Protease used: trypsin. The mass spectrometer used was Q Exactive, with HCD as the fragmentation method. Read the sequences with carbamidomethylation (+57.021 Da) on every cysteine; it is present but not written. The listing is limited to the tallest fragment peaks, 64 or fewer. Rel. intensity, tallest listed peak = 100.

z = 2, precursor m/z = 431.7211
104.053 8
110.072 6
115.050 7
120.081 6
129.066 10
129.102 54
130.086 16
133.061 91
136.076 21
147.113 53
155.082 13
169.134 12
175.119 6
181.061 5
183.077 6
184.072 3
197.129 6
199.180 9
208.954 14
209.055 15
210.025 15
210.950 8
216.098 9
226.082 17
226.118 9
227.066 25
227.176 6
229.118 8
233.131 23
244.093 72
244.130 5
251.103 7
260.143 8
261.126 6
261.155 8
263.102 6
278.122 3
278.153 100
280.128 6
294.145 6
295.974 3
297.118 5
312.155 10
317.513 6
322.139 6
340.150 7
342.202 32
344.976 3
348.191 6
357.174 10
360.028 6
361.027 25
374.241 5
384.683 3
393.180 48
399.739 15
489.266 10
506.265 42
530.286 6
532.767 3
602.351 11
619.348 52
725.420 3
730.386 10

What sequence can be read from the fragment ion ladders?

The precursor ion at m/z 431.7211 carries charge 2+, so its neutral mass is 861.428 Da.

Beginning at water plus a proton (19.018), read the y ions from the C-terminus:
y1 147.113: +128.095 = K
y2 278.153: +131.040 = M
y3 393.180: +115.027 = D
y4 506.265: +113.085 = L/I
y5 619.348: +113.083 = L/I
From: last y ion; to: whole peptide (MH+); difference: 243.09 = a gap (could be D + Q, or E + N, or G + W, in either order)

From the N-terminus, the b series, with one proton (1.007) as its origin:
b2 244.093: +243.086 = a gap (could be D + Q, or E + N, or G + W, in either order)
b3 357.174: +113.081 = L/I

From these steps alone: [243.086 Da]LLDMK. L stands for leucine or isoleucine, which have the same mass.

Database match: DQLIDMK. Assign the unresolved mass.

DQ weighs 243.086, for the gap of 243.086.
Its calculated mass is 861.427 Da, and the precursor gives 861.428.

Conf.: 99%
Peaks accounted for:
y2: 278.153
b2: 244.093
y1-H2O: 129.102
y1: 147.113
y5: 619.348
y3: 393.180
y4: 506.265
internal LID: 342.202
b2-NH3: 227.066
b2-H2O: 226.082
y1-NH3: 130.086
y6-NH3: 730.386
b3: 357.174
a2: 216.098
internal LI-CO: 199.180
internal ID: 229.118
Imm-M: 104.053
y2-H2O: 260.143
b3-NH3: 340.150
internal LI: 227.176
y2-NH3: 261.126